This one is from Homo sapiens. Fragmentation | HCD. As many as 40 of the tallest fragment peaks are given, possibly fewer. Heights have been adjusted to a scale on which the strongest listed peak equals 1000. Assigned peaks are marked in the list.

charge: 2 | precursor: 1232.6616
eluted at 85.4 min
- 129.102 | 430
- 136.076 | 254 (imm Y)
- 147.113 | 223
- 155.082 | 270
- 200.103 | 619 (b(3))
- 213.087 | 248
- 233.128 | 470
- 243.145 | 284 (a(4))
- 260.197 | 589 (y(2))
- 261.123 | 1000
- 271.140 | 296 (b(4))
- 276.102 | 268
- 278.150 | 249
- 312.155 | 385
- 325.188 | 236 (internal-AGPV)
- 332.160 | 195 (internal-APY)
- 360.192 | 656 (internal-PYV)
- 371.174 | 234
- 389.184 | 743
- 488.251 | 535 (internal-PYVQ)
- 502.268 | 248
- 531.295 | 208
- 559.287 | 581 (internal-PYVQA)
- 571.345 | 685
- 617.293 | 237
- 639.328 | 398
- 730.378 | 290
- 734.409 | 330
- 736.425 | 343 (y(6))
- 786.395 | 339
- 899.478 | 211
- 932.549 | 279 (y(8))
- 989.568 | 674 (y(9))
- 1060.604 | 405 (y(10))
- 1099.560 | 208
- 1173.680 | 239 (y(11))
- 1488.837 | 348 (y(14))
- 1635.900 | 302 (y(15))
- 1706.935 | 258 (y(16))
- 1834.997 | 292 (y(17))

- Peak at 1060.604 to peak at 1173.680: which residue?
  It works out to 113.076, which fits leucine or isoleucine (L/I) (residue mass 113.084).

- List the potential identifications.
  1. AGAAPYVQAFDSLLAGPVAEYLKI - 0.99

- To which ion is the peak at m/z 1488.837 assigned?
  The annotation at m/z 1488.837 is y(14), which stands for the last 14 residues (DSLLAGPVAEYLKI), charge 1+.